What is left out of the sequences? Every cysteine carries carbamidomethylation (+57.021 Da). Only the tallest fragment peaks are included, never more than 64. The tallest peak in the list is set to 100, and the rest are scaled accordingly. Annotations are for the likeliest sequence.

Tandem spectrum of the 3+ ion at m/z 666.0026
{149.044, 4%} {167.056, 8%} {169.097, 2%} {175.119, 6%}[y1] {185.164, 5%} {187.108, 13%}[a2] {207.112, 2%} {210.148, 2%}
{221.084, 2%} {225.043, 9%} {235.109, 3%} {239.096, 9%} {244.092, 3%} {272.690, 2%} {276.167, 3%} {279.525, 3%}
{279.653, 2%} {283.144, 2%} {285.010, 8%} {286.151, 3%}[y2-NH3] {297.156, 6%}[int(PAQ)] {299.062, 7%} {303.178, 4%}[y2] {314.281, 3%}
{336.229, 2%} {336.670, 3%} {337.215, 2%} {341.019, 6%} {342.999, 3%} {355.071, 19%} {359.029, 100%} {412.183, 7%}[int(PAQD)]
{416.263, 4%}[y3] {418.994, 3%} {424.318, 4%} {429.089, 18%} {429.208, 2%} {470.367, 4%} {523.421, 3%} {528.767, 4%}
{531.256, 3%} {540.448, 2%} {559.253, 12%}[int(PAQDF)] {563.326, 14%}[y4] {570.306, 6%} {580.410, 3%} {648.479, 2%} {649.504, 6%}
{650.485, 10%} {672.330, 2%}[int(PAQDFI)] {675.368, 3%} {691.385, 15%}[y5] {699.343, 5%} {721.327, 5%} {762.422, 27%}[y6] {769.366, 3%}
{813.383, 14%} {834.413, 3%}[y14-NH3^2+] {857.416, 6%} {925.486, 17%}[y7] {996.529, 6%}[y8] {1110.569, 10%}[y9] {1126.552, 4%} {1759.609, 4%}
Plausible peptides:
- DVPAQDFINAYAQFLQR (99%)
Molecular formula: C91H134N24O27
Bond coverage: 9 of 16
Protein match: Small ribosomal subunit protein eS19 (RPS19A, A0A1D8PK61)

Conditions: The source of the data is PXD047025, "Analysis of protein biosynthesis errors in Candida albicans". The sample was sourced from Candida albicans. Conditions of this sample: strain: T0; genotype: wild type; material: cells; medium: YPD; time: exponential phase (OD 1.0-1.5). For digestion, trypsin was used. Acquisition instrument: Q Exactive.